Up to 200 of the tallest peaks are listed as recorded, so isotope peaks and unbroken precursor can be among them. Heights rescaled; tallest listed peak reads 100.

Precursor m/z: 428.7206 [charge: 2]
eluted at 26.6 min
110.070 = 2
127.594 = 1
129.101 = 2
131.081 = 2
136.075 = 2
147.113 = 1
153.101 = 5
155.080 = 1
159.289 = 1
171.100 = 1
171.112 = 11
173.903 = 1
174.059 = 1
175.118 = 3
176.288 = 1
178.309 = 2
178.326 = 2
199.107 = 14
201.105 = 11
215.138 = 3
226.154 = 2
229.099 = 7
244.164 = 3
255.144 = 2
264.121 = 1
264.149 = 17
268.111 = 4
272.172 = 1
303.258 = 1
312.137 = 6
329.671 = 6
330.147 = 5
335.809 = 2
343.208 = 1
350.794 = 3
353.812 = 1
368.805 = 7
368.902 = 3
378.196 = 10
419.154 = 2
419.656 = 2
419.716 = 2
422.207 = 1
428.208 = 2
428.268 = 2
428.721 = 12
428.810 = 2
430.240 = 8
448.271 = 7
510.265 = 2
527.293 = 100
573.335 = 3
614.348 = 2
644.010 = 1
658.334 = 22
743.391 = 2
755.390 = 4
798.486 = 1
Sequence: TPMPSAPR
Posterior probability: 99%
Chemical formula: C36H61N11O11S; Calculated monoisotopic mass: 855.4273 Da; Share of listed intensity explained: 73%; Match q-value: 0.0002; Order taken from the database: P4-S5
Fragment assignments:
  171.112 a2+
  175.118 y1+
  199.107 b2+
  201.105 internal PM-CO
  229.099 internal PM
  255.144 y2-NH3+
  264.149 y5++
  272.172 y2+
  312.137 b3-H2O+
  329.671 y6++
  330.147 b3+
  343.208 y3+
  378.196 y7++
  419.716 precursor-H2O++
  428.721 precursor++
  510.265 y5-NH3+
  527.293 y5+
  658.334 y6+
  755.390 y7+

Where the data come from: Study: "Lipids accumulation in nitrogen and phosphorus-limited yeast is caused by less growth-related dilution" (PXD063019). Organisms in this study: Yarrowia lipolytica and Rhodotorula toruloides. Sample conditions: strain: IFO0880; material: cells; method: label-free data-dependent acquisition, Orbitrap Fusion Lumos. Digestion of the proteins employed trypsin. Fragmentation used: HCD.